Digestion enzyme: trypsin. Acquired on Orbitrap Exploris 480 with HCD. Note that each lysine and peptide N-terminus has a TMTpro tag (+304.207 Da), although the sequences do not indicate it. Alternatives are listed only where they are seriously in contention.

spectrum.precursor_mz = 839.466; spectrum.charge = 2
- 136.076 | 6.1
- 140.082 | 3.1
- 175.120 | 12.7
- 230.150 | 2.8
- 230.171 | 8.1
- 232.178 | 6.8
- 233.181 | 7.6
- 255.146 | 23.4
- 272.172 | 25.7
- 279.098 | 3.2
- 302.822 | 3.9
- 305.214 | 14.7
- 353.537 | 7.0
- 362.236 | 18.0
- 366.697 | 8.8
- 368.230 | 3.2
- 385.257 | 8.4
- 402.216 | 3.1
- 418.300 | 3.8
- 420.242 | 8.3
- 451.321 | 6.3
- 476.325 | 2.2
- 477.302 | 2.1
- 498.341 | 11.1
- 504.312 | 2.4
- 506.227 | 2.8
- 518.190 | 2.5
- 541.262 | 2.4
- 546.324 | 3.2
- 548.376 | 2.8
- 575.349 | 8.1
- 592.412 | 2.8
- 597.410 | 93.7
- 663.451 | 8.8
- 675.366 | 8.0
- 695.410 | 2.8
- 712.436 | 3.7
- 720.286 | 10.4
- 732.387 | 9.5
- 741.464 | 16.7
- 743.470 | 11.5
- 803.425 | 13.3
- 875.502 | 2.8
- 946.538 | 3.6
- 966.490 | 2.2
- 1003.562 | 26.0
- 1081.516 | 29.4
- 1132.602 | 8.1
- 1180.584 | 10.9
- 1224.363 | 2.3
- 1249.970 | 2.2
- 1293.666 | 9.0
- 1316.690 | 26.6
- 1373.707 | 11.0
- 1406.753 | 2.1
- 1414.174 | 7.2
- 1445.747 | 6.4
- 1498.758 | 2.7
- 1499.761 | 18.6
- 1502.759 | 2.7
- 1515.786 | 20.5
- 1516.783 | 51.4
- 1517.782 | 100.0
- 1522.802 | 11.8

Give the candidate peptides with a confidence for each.
1) GPSEGAYDVILPR, 99%

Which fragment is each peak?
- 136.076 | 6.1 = imm(Y)
- 140.082 | 3.1 = unassigned
- 175.120 | 12.7 = y1
- 230.150 | 2.8 = unassigned
- 230.171 | 8.1 = unassigned
- 232.178 | 6.8 = unassigned
- 233.181 | 7.6 = unassigned
- 255.146 | 23.4 = y2-NH3
- 272.172 | 25.7 = y2
- 279.098 | 3.2 = int YD
- 302.822 | 3.9 = unassigned
- 305.214 | 14.7 = whole tag
- 353.537 | 7.0 = unassigned
- 362.236 | 18.0 = b1
- 366.697 | 8.8 = unassigned
- 368.230 | 3.2 = y3-NH3
- 385.257 | 8.4 = y3
- 402.216 | 3.1 = unassigned
- 418.300 | 3.8 = unassigned
- 420.242 | 8.3 = unassigned
- 451.321 | 6.3 = unassigned
- 476.325 | 2.2 = unassigned
- 477.302 | 2.1 = unassigned
- 498.341 | 11.1 = y4
- 504.312 | 2.4 = unassigned
- 506.227 | 2.8 = unassigned
- 518.190 | 2.5 = unassigned
- 541.262 | 2.4 = unassigned
- 546.324 | 3.2 = b3
- 548.376 | 2.8 = unassigned
- 575.349 | 8.1 = unassigned
- 592.412 | 2.8 = unassigned
- 597.410 | 93.7 = y5
- 663.451 | 8.8 = unassigned
- 675.366 | 8.0 = b4
- 695.410 | 2.8 = y6-NH3
- 712.436 | 3.7 = y6
- 720.286 | 10.4 = unassigned
- 732.387 | 9.5 = b5
- 741.464 | 16.7 = unassigned
- 743.470 | 11.5 = unassigned
- 803.425 | 13.3 = b6
- 875.502 | 2.8 = y7
- 946.538 | 3.6 = y8
- 966.490 | 2.2 = b7
- 1003.562 | 26.0 = y9
- 1081.516 | 29.4 = b8
- 1132.602 | 8.1 = y10
- 1180.584 | 10.9 = b9
- 1224.363 | 2.3 = unassigned
- 1249.970 | 2.2 = unassigned
- 1293.666 | 9.0 = b10
- 1316.690 | 26.6 = y12
- 1373.707 | 11.0 = unassigned
- 1406.753 | 2.1 = b11
- 1414.174 | 7.2 = unassigned
- 1445.747 | 6.4 = unassigned
- 1498.758 | 2.7 = unassigned
- 1499.761 | 18.6 = unassigned
- 1502.759 | 2.7 = unassigned
- 1515.786 | 20.5 = unassigned
- 1516.783 | 51.4 = unassigned
- 1517.782 | 100.0 = unassigned
- 1522.802 | 11.8 = unassigned

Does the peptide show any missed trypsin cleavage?
Zero.